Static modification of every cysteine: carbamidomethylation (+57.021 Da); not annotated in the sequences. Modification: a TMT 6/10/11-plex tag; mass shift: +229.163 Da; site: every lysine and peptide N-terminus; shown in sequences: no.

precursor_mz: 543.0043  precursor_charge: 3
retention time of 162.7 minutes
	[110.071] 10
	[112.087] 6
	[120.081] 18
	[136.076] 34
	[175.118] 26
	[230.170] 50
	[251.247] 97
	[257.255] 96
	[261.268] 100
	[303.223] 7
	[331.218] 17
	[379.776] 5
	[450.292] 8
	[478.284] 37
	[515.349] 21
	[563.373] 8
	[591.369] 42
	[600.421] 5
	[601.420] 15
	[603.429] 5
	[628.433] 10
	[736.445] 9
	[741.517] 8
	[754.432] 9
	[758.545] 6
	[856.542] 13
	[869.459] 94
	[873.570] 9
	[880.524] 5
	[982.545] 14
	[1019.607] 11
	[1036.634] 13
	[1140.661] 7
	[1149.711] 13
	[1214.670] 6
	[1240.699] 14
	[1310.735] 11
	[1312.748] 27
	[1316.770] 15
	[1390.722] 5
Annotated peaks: y1 +R 175.118 | y4 +LLK 758.545 | y4^2 379.776 | y5 +D 873.570 | y6 +Y 1036.634 | y7 +L 1149.711 | b1 +T 331.218 | b2 +F 478.284 | b3 +L 591.369 | b4 +Y 754.432 | b5 +D 869.459 | b6 +L 982.545 | y2-NH3 515.349 | y3-NH3 628.433 | y4-NH3 741.517 | y5-NH3 856.542 | y6-NH3 1019.607 | a1 303.223 | a2 450.292 | a3 563.373 | imm(R-NH3) 112.087 | imm(F) 120.081 | imm(Y) 136.076 | intact tag 230.170
Possible peptides: {"TFLYDLLKR": "confident, 99%"}
Modifications: only the fixed ones
Matched intensity: 53%
Bonds covered: 7 of 8
Protein: EF-hand domain-containing protein (MGAL_10B008306, A0A8B6GEP1)
Location: 20-28
Measured neutral mass: 1625.991 Da
Stretches of unproven order: L7-K8

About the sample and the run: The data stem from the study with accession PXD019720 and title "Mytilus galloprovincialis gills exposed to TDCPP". Sample source (organism): Mytilus galloprovincialis. Conditions of this sample: run type: fraction series; material: gills; mixed conditions: control, solvent control (acetone) and TDCPP 10 µg/L at 7 and 28 days; extract: high pH reversed-phase peptide fraction; fraction: fraction 8. Digestion of the proteins employed trypsin. For these measurements the instrument was LTQ Orbitrap Elite.